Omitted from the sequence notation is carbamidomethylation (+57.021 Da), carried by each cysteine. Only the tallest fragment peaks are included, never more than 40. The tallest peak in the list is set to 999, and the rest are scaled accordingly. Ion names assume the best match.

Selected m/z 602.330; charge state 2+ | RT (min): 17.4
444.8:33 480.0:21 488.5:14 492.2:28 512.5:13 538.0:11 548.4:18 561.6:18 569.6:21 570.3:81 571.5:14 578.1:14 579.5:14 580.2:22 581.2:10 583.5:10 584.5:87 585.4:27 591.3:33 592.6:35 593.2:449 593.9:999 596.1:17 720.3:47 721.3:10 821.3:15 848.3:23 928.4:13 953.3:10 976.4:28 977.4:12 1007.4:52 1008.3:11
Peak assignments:
492.2 y4
591.3 y5
720.3 y6
848.3 y7
976.4 y8
593.2 parent-H2O²⁺
721.3 y6 13C
977.4 y8 13C
Call: QVQKEVSVMR, secure
Modified residues: none
Molecular formula: C50H90N16O16S
Monoisotopic mass: 1202.6441 Da
Bonds covered: 5 of 9

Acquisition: Conditions of this sample: run type: standard; material: synthetic tryptic peptide pool. Spectra were acquired by CID fragmentation; the instrument was Orbitrap Fusion ETD. Fragment tolerance: 0.5 m/z. The peptides are synthetic standards.